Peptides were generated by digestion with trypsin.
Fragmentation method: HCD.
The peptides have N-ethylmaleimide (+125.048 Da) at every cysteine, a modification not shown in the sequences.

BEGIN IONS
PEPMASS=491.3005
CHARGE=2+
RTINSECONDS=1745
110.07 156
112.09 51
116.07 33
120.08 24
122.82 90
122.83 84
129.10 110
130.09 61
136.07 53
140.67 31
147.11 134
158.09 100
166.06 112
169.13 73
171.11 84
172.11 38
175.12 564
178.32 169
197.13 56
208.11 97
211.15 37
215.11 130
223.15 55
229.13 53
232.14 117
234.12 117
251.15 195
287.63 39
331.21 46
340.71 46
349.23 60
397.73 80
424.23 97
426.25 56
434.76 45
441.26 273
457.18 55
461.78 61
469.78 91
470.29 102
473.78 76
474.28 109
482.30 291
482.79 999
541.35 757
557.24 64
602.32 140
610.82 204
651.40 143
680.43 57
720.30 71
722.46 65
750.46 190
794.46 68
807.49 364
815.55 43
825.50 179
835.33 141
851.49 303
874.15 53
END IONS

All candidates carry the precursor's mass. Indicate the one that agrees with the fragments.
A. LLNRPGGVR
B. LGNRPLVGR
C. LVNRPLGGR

LGNRPLVGR, choice B.

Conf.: very high
Peak identities:
| m/z | ion |
|---|---|
| 112.09 | R-NH3 immonium |
| 158.09 | y1-NH3 |
| 171.11 | b2 |
| 175.12 | y1 |
| 211.15 | int. PL |
| 215.11 | y2-NH3 |
| 232.14 | y2 |
| 331.21 | y3 |
| 340.71 | y6-NH3²⁺ |
| 349.23 | y6²⁺ |
| 397.73 | y7-NH3²⁺ |
| 424.23 | b4-NH3 |
| 426.25 | y8-NH3²⁺ |
| 434.76 | y8²⁺ |
| 441.26 | b4 |
| 482.30 | precursor-H2O²⁺ |
| 482.79 | precursor-NH3²⁺ |
| 541.35 | y5 |
| 651.40 | b6 |
| 680.43 | y6-NH3 |
| 722.46 | a7 |
| 750.46 | b7 |
| 794.46 | y7-NH3 |
| 807.49 | b8 |
| 851.49 | y8-NH3 |